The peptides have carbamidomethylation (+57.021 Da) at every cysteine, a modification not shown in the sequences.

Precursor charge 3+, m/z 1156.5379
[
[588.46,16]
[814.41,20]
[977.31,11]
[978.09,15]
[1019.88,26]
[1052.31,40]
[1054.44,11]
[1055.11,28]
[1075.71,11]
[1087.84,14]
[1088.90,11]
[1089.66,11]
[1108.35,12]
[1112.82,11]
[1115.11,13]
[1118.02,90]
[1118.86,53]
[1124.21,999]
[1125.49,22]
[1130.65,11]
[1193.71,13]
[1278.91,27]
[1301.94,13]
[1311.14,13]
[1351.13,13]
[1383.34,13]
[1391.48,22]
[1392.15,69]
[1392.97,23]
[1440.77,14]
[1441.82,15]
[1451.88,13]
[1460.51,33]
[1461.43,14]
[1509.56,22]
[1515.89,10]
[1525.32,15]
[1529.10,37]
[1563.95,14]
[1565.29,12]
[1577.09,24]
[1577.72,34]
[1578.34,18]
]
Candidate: HALEHPEPESEQNGLERPGS(ph)GRETPQPIPAQ
Probability: 40%
Runners-up: HALEHPEPESEQNGLERPGSGRET(ph)PQPIPAQ (25%); HALEHPEPES(ph)EQNGLERPGSGRETPQPIPAQ (20%); something else (15%)
From protein: Ankyrin repeat domain-containing protein 2 (Ankrd2, Q9WV06); Taxon: Mus musculus; Observed mass: 3466.592 Da
Labelled peaks for the first candidate:
1124.21 → prec-H3PO4^3+
1391.48 → y26-H3PO4^2+
1460.51 → y27-H3PO4^2+
1509.56 → y27^2+
1577.72 → b28^2+

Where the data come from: organism=Mus musculus. The sample: strain: C57BL/6J; material: soleus muscle; treatment: hypergravity. The protease used was trypsin. Measured on LTQ Orbitrap Elite. Fragment tolerance: 0.5 m/z.